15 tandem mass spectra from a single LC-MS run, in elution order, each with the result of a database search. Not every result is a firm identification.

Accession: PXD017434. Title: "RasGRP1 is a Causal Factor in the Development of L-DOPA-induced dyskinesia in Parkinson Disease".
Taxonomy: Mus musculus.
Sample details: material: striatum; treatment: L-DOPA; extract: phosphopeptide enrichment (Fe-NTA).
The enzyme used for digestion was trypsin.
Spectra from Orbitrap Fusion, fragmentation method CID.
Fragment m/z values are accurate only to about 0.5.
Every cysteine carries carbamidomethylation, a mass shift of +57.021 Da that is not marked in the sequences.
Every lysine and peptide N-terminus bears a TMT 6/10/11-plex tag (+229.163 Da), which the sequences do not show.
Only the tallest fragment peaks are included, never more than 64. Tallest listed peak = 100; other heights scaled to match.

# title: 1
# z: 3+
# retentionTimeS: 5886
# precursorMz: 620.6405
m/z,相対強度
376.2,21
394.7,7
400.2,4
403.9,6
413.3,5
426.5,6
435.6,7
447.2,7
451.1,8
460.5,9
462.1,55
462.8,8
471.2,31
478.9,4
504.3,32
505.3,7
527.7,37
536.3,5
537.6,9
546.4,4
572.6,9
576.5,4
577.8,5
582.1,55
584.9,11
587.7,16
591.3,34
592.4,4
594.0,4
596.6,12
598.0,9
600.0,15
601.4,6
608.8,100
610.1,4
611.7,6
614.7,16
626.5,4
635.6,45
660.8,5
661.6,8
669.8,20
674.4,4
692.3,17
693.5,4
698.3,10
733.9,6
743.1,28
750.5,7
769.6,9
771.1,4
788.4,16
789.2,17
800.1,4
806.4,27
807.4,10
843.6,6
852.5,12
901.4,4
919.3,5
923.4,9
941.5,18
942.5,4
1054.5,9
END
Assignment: TS[+79.9663]SIATALNTSGAGGSR
Estimated confidence: tentative
Other candidates: TSS[+79.9663]IATALNTSGAGGSR (speculative); T[+79.9663]SSIATALNTSGAGGSR (speculative); TSSIAT[+79.9663]ALNTSGAGGSR (speculative)
Positional isomers that this scan does not fully resolve.
Labelled peaks under the best match: 376.2 (y4), 400.2 (b2-H3PO4), 403.9 (y9 2+), 447.2 (y5), 460.5 (y10 2+), 471.2 (b7 2+), 478.9 (b8-H3PO4 2+), 504.3 (y6), 505.3 (y6 M+1), 527.7 (b8 2+), 546.4 (y12 2+), 582.1 (y13 2+), 584.9 (b9 2+), 591.3 (y7), 592.4 (y7 M+1), 614.7 (p-H2O 3+), 635.6 (b10 2+), 669.8 (b11-H2O 2+), 692.3 (y8), 698.3 (b4), 733.9 (b13-H2O 2+), 743.1 (b13 2+), 788.4 (y9-H2O), 806.4 (y9), 807.4 (y9 M+1), 852.5 (b6-H2O), 901.4 (y10-H2O), 923.4 (b7-H2O), 941.5 (b7), 942.5 (b7 M+1), 1054.5 (b8)

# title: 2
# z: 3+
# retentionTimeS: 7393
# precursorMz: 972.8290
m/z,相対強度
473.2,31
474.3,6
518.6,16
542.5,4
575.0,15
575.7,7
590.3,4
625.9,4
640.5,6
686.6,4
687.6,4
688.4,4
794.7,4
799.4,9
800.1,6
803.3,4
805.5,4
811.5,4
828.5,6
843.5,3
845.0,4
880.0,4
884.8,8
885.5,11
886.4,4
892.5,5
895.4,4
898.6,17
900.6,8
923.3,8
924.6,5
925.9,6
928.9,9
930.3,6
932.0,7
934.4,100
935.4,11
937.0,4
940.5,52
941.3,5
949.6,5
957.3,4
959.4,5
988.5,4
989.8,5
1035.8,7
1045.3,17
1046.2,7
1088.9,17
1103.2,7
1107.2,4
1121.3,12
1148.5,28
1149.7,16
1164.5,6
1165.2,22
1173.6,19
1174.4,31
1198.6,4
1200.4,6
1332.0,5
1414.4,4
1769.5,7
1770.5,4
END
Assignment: PGSSQLVHIPEETQENISTS[+79.9663]PK
Estimated confidence: good
Modifications: phosphorylation on S20 | Molecular formula: C117[13C]8H205N30[15N]2O45P | Cleavages seen: 8 of 21
Labelled peaks: 473.2 (y2), 474.3 (y2 M+1), 518.6 (b8 2+), 575.0 (b9 2+), 799.4 (b6), 828.5 (y5), 843.5 (y6-H3PO4), 884.8 (y13 2+), 892.5 (y14-H3PO4 2+), 898.6 (b7), 940.5 (p-H3PO4 3+), 988.5 (b16 2+), 1045.3 (b17 2+), 1088.9 (b18 2+), 1148.5 (b9), 1149.7 (b9 M+1), 1173.6 (b20-H3PO4 2+), 1174.4 (y19-H3PO4 2+)

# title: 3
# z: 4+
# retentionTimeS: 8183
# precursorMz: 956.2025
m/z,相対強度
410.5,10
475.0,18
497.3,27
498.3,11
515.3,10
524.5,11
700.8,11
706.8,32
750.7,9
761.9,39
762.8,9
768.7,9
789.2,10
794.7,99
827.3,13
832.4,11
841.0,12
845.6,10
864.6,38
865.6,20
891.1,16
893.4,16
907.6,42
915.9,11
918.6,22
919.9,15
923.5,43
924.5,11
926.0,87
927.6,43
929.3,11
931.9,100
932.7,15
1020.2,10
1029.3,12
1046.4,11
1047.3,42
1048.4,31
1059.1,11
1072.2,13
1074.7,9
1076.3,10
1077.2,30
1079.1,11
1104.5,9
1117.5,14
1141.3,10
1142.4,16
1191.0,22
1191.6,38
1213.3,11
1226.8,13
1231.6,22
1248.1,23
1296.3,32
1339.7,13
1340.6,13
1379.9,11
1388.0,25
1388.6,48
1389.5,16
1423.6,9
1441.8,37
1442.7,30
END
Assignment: TPS[+79.9663]PPEEPSPLPS[+79.9663]PTASPNHTLAPAS[+79.9663]PAPVRPR
Estimated confidence: tentative
Other candidates: T[+79.9663]PSPPEEPSPLPS[+79.9663]PTASPNHTLAPAS[+79.9663]PAPVRPR (speculative); TPS[+79.9663]PPEEPSPLPSPTAS[+79.9663]PNHTLAPAS[+79.9663]PAPVRPR (speculative)
Positional isomers that this scan does not fully resolve.
Labelled peaks under the best match: 497.3 (b3-H3PO4), 498.3 (b3-H3PO4 M+1), 706.8 (y20 3+ or y13 2+), 794.7 (y22 3+), 864.6 (y24 3+), 918.6 (b6), 926.0 (y26 3+), 931.9 (p-H3PO4 4+), 1047.3 (b7), 1048.4 (b7 M+1), 1059.1 (y20 2+), 1142.4 (y22-H3PO4 2+ or y21 2+), 1231.6 (b9), 1296.3 (y24 2+), 1388.6 (y26 2+), 1441.8 (b11), 1442.7 (b11 M+1)

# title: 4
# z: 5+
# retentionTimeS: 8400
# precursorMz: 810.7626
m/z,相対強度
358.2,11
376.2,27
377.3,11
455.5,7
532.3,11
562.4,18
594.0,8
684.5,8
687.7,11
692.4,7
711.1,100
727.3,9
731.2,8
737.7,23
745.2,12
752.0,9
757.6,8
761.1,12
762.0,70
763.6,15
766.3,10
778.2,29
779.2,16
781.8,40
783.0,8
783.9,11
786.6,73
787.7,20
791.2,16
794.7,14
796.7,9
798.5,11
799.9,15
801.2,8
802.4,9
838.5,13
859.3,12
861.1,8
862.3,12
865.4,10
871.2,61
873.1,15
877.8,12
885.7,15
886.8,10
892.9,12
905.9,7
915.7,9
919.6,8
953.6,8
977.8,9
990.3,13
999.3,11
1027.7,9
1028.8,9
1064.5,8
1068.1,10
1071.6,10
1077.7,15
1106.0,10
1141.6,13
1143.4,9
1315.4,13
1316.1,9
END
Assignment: GPS[+79.9663]SQEDESGGLEDSPDRGACSTPEMPQFESVK with an M+1 precursor
Estimated confidence: speculative
Other candidates: GPSS[+79.9663]QEDESGGLEDSPDRGACSTPEMPQFESVK with an M+1 precursor (speculative); GPSSQEDESGGLEDS[+79.9663]PDRGACSTPEMPQFESVK with an M+1 precursor (speculative); GPSSQEDES[+79.9663]GGLEDSPDRGACSTPEMPQFESVK with an M+1 precursor (speculative)
Positional isomers that this scan does not fully resolve.
Labelled peaks under the best match: 358.2 (y1-H2O), 376.2 (y1), 532.3 (y7 2+), 562.4 (y3), 711.1 (y10 2+), 766.3 (b5), 791.2 (p-H3PO4 5+), 838.5 (y5), 1068.1 (b18-H2O 2+), 1315.4 (b23 2+)

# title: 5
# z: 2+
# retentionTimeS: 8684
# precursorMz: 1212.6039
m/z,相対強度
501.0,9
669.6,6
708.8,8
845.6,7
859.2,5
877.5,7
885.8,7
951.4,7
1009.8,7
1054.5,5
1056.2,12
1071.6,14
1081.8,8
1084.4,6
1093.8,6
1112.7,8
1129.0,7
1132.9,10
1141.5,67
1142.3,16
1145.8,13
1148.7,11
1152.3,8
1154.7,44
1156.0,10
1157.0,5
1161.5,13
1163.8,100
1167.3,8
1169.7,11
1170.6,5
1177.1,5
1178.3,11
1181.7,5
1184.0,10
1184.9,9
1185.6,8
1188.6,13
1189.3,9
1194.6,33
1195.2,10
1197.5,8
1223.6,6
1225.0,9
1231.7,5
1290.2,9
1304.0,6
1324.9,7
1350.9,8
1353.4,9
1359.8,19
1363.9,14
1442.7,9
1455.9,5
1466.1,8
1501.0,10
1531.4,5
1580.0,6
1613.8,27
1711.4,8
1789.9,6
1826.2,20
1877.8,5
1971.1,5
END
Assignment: TTS[+79.9663]PDLFESQSLTSASSK
Estimated confidence: tentative
Other candidates: TT[+79.9663]SPDLFESQSLTSASSK (speculative); T[+79.9663]TSPDLFESQSLTSASSK (speculative)
Positional isomers that this scan does not fully resolve.
Labelled peaks under the best match: 708.8 (y5), 1009.8 (y8), 1071.6 (b7), 1163.8 (p-H3PO4 2+), 1501.0 (y12), 1613.8 (y13), 1826.2 (y15)

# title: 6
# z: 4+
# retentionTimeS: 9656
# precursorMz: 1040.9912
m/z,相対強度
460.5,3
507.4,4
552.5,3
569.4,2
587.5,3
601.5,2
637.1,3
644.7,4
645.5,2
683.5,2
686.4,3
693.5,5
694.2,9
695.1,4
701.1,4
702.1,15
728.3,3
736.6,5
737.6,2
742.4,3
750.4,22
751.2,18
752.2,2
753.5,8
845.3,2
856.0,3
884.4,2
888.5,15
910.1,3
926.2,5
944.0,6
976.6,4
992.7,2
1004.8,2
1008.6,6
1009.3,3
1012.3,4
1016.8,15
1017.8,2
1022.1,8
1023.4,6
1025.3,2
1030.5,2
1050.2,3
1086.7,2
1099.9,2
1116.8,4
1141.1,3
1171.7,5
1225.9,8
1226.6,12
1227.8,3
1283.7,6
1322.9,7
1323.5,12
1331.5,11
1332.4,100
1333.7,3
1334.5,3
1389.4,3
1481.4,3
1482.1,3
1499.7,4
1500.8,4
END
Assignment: RLSDS[+79.9663]SFVANLPN[+0.9840]GYMPDLQRPESSSSSPASPATER
Estimated confidence: tentative
Other candidates: RLSDS[+79.9663]SFVAN[+0.9840]LPNGYMPDLQRPESSSSSPASPATER (speculative)
Labelled peaks under the best match: 552.5 (b8-H3PO4 2+), 569.4 (b3-NH3), 683.5 (b4-H2O), 694.2 (b10 2+), 888.5 (y25 3+), 944.0 (y18 2+), 1016.8 (p-H3PO4 4+), 1225.9 (y23 2+), 1331.5 (y25 2+), 1499.7 (b11), 1500.8 (b11 M+1)

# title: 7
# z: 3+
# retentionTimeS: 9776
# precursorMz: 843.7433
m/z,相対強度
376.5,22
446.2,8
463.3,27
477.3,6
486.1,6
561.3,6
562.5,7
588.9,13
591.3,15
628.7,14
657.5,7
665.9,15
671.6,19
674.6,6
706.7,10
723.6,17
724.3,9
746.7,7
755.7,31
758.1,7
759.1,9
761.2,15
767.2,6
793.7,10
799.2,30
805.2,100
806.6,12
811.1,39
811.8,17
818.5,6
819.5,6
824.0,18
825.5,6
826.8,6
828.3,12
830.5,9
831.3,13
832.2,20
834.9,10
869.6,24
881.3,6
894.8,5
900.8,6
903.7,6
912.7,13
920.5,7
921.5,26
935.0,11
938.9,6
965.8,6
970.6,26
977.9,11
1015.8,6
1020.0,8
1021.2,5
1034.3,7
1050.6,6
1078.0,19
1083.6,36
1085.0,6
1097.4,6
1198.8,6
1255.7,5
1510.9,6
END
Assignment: SELFYTLN[+0.9840]GSS[+79.9663]VDSQQSK
Estimated confidence: good
Modifications: deamidation on N8 and phosphorylation on S11 | Molecular formula: C101[13C]8H172N23[15N]2O41P | Cleavages seen: 13 of 17
Labelled peaks: 376.5 (y1), 446.2 (b2), 463.3 (y2), 588.9 (y9-H3PO4 2+), 591.3 (y3), 628.7 (b9 2+), 657.5 (y10-H2O 2+), 706.7 (b11-H3PO4 2+ or b4), 724.3 (y11 2+), 755.7 (b11 2+), 805.2 (b12 2+), 806.6 (y5), 811.1 (p-H3PO4 3+), 831.3 (y13 2+), 869.6 (b5), 912.7 (y14 2+), 921.5 (y6), 970.6 (b6), 1083.6 (b7), 1198.8 (b8), 1255.7 (b9), 1510.9 (b12-H3PO4)

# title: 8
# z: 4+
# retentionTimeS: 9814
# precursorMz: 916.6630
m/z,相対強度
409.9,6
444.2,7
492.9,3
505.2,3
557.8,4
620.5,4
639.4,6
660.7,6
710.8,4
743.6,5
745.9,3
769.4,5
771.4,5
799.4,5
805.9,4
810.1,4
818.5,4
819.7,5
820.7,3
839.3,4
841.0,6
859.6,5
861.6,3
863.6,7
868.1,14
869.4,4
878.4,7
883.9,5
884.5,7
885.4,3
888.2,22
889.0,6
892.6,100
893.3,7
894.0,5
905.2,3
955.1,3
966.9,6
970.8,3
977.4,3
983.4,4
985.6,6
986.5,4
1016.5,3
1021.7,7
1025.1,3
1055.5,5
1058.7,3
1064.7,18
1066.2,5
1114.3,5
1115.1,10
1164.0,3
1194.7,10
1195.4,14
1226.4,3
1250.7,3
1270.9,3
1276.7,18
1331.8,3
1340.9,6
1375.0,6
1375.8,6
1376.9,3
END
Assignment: TLEVVS[+79.9663]PSQSVTGS[+79.9663]AGHTPYYQS[+79.9663]PTDEK
Estimated confidence: fair
Other candidates: TLEVVSPS[+79.9663]QSVTGSAGHT[+79.9663]PYYQS[+79.9663]PTDEK (speculative); TLEVVSPS[+79.9663]QSVTGS[+79.9663]AGHTPYYQS[+79.9663]PTDEK (speculative)
Positional isomers that this scan does not fully resolve.
Labelled peaks under the best match: 620.5 (y3), 771.4 (b5), 818.5 (y5), 868.1 (b15-H3PO4 2+), 888.2 (y12 2+), 892.6 (p-H3PO4 4+), 985.6 (y6), 1194.7 (b20 2+), 1250.7 (b9), 1276.7 (y8)

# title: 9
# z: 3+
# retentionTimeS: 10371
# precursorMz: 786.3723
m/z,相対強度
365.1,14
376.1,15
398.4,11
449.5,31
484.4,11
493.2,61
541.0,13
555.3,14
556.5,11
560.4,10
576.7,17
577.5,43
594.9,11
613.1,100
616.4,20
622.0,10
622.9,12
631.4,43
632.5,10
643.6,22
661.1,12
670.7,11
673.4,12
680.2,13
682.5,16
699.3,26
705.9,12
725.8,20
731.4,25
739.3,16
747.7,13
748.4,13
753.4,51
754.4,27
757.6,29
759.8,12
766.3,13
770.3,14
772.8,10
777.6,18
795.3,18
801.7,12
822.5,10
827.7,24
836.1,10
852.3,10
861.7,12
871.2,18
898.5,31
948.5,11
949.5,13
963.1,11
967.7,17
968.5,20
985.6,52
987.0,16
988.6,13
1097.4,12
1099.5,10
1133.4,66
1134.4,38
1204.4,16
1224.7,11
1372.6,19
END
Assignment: ASTAAPVASPAAPSPGS[+79.9663]SGGGGFF
Estimated confidence: tentative
Other candidates: ASTAAPVASPAAPSPGSS[+79.9663]GGGGFF (tentative)
Positional isomers that this scan does not fully resolve.
Labelled peaks under the best match: 484.4 (y5), 560.4 (b4), 577.5 (b11 2+), 613.1 (b12 2+), 631.4 (b5), 632.5 (b5 M+1), 795.3 (y8), 852.3 (y9), 898.5 (b8), 949.5 (y10), 985.6 (b9), 1133.4 (y12), 1134.4 (y12 M+1), 1204.4 (y13), 1224.7 (b12), 1372.6 (y15)

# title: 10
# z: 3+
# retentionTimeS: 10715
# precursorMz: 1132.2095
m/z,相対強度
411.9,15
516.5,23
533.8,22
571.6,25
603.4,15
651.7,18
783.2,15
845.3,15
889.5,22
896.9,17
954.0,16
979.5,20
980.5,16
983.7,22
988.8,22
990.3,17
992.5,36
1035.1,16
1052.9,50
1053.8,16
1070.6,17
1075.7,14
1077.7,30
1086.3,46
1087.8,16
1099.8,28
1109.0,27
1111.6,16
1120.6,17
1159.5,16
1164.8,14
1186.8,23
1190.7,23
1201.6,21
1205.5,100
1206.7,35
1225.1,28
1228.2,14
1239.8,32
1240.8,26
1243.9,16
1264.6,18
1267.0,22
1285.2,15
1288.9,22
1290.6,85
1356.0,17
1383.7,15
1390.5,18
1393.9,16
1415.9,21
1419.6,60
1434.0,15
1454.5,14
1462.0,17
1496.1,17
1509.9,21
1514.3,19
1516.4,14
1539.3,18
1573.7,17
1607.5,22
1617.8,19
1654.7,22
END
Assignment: DTSSNDIN[+0.9840]GGVEPTPSTVSTPSPS[+79.9663]ADLLGLR
Estimated confidence: tentative
Other candidates: DTSSN[+0.9840]DINGGVEPTPSTVSTPSPS[+79.9663]ADLLGLR (speculative)
Labelled peaks under the best match: 571.6 (y5), 603.4 (y11 2+ or b4-NH3), 889.5 (y17 2+), 988.8 (y19 2+), 992.5 (b18-H2O 2+), 1052.9 (y20 2+), 1077.7 (b8), 1099.8 (p-H3PO4 3+), 1159.5 (y23 2+), 1205.5 (y11), 1290.6 (b11), 1393.9 (y13), 1419.6 (b12), 1617.8 (b14)

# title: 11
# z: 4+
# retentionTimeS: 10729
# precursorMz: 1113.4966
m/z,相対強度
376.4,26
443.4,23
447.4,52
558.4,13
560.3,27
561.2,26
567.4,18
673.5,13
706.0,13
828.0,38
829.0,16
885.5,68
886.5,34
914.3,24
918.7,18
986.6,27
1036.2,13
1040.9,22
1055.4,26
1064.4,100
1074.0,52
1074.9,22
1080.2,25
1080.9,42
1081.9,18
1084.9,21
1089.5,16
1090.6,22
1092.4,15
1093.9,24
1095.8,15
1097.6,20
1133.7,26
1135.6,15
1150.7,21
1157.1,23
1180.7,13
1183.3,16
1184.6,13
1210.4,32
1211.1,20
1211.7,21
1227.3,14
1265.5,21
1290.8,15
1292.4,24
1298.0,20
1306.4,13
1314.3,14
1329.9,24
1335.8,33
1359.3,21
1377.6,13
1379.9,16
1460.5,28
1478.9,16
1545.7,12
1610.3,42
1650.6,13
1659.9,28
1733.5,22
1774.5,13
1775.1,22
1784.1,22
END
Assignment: IDEPNTPYHNMIGDDEDAYSDS[+79.9663]EGNEVM[+15.9949]TPDILAK with an M+1 precursor
Estimated confidence: speculative
Other candidates: IDEPNTPYHNMIGDDEDAYS[+79.9663]DSEGNEVM[+15.9949]TPDILAK with an M+1 precursor (speculative); IDEPNTPYHN[+0.9840]MIGDDEDAYS[+79.9663]DSEGNEVM[+15.9949]TPDILAK (speculative); IDEPNTPYHNMIGDDEDAY[+79.9663]SDSEGNEVM[+15.9949]TPDILAK with an M+1 precursor (speculative)
Labelled peaks under the best match: 376.4 (y1), 443.4 (y6 2+), 447.4 (y2), 560.3 (y3), 567.4 (y8 2+), 673.5 (y4), 706.0 (b10 2+), 828.0 (b12 2+), 885.5 (y6), 886.5 (y6 M+1), 986.6 (y7), 1036.2 (b16 2+), 1093.9 (b17 2+), 1097.6 (y17 2+), 1133.7 (y8), 1210.4 (b19 2+)

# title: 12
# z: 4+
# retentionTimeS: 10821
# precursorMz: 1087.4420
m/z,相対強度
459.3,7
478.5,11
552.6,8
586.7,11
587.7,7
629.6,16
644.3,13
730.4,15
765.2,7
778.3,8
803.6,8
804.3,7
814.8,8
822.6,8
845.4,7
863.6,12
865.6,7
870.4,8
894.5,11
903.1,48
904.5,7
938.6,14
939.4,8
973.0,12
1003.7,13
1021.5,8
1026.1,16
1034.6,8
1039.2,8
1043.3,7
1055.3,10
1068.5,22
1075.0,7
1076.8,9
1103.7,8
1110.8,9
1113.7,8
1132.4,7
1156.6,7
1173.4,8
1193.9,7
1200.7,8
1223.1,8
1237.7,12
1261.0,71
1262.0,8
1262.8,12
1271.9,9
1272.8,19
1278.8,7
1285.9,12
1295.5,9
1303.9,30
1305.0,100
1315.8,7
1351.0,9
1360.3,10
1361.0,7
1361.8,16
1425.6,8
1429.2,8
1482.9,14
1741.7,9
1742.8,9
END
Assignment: AASGITNQMS[+79.9663]IDELSPCEEEAPSS[+79.9663]PAEDEHNQN[+0.9840]GNLD
Estimated confidence: fair
Other candidates: AASGITNQMS[+79.9663]IDELSPCEEEAPSS[+79.9663]PAEDEHNQNGN[+0.9840]LD (speculative); AASGITNQMS[+79.9663]IDELSPCEEEAPSS[+79.9663]PAEDEHN[+0.9840]QNGNLD (speculative)
Labelled peaks under the best match: 459.3 (b3), 552.6 (b9 2+), 629.6 (b5), 730.4 (b6), 814.8 (b13 2+), 903.1 (y16 2+), 938.6 (y17 2+), 1043.3 (b17 2+), 1103.7 (b9), 1132.4 (y20 2+), 1156.6 (y10), 1271.9 (b22-H3PO4 2+), 1285.9 (b11-H3PO4 or y11), 1303.9 (y23 2+), 1361.0 (y24 2+), 1482.9 (y26 2+ or b26-H3PO4 2+)

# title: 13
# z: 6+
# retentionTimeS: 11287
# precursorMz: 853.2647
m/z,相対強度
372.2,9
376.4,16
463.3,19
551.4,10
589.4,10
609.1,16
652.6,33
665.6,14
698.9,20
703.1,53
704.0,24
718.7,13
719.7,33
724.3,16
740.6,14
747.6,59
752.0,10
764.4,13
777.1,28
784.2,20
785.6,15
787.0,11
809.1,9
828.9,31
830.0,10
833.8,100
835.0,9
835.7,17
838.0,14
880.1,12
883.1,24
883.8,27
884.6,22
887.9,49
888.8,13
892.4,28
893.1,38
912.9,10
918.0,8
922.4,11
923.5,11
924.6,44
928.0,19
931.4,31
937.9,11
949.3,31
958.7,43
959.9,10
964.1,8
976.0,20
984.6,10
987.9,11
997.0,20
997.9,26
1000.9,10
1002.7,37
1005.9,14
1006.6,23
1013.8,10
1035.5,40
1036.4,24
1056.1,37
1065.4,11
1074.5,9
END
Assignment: SKS[+79.9663]PPPPEEEAKDEEEDQTLVNLDTYTSDLHFQISK with an M+1 precursor
Estimated confidence: fair
Other candidates: SKSPPPPEEEAKDEEEDQT[+79.9663]LVNLDTYTSDLHFQISK with an M+1 precursor (speculative); S[+79.9663]KSPPPPEEEAKDEEEDQTLVNLDTYTSDLHFQISK with an M+1 precursor (speculative)
Positional isomers that this scan does not fully resolve.
Labelled peaks under the best match: 372.2 (b3-H3PO4 2+), 376.4 (y1), 463.3 (y2), 652.6 (y9 2+), 703.1 (y10 2+), 809.1 (b10 2+), 1035.5 (b5), 1036.4 (b5 M+1)

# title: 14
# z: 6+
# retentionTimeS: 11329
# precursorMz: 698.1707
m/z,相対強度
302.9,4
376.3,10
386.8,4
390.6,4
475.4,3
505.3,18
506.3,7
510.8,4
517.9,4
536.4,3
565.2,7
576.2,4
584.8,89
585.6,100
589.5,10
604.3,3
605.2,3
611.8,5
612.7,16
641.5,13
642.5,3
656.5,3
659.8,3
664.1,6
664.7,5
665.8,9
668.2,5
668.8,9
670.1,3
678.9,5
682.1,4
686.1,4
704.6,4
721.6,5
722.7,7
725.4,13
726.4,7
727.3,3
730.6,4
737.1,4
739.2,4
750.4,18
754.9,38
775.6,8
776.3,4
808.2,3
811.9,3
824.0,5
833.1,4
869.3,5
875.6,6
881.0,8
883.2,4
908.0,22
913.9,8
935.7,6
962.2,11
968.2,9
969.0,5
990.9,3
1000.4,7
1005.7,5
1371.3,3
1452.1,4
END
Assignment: GHDLSPLASDILTNTSGS[+79.9663]MDEGDDYLPPTTPAVEK with an M+2 precursor
Estimated confidence: speculative
Other candidates: GHDLSPLASDILTNTS[+79.9663]GSMDEGDDYLPPTTPAVEK with an M+2 precursor (speculative); GHDLSPLASDILTNTSGSMDEGDDY[+79.9663]LPPTTPAVEK with an M+2 precursor (speculative); GHDLSPLASDILTNT[+79.9663]SGSMDEGDDYLPPTTPAVEK with an M+2 precursor (speculative)
Positional isomers that this scan does not fully resolve.
Labelled peaks under the best match: 302.9 (y3 2+), 376.3 (y1), 386.8 (y5 2+), 475.4 (b7 2+), 505.3 (y2), 506.3 (y2 M+1), 510.8 (b8 2+), 536.4 (y8 2+), 584.8 (y9 2+), 604.3 (y3), 611.8 (b10 2+), 641.5 (y10 2+), 668.8 (b11 2+), 725.4 (b12 2+), 739.2 (b5), 775.6 (b13 2+)

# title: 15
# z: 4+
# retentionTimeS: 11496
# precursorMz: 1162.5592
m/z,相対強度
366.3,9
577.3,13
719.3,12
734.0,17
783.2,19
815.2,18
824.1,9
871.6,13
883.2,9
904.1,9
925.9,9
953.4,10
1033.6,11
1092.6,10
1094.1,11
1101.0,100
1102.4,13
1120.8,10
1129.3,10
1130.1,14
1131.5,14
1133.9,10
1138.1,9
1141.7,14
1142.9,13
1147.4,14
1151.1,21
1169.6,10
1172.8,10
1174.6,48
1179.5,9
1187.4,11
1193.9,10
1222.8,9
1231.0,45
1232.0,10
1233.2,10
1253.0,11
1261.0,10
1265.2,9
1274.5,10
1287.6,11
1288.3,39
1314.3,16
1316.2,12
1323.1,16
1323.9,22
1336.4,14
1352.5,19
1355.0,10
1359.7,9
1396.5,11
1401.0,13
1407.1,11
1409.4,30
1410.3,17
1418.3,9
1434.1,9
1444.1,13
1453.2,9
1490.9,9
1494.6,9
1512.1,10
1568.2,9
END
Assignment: AYITCDSFSS[+79.9663]ATESTAANIFPVLEDHTSENKTDEK with an M+1 precursor
Estimated confidence: speculative
Other candidates: AYITCDSFS[+79.9663]SATESTAANIFPVLEDHTSENKTDEK with an M+1 precursor (speculative); AYITCDSFSSATES[+79.9663]TAANIFPVLEDHTSENKTDEK with an M+1 precursor (speculative); AYITCDS[+79.9663]FSSATESTAANIFPVLEDHTSENKTDEK with an M+1 precursor (speculative)
Positional isomers that this scan does not fully resolve.
Labelled peaks under the best match: 577.3 (b3), 824.1 (y10 2+), 953.4 (b6), 1094.1 (b18 2+), 1101.0 (y15 2+), 1138.1 (p-H3PO4 4+), 1141.7 (b19-H2O 2+), 1169.6 (b8-H2O), 1174.6 (y16 2+ or y6-H2O), 1187.4 (b8), 1231.0 (y17 2+), 1274.5 (b9), 1287.6 (y18 2+), 1323.1 (y19 2+), 1409.4 (y21 2+), 1453.2 (y22 2+), 1494.6 (b11-H2O), 1568.2 (y24 2+)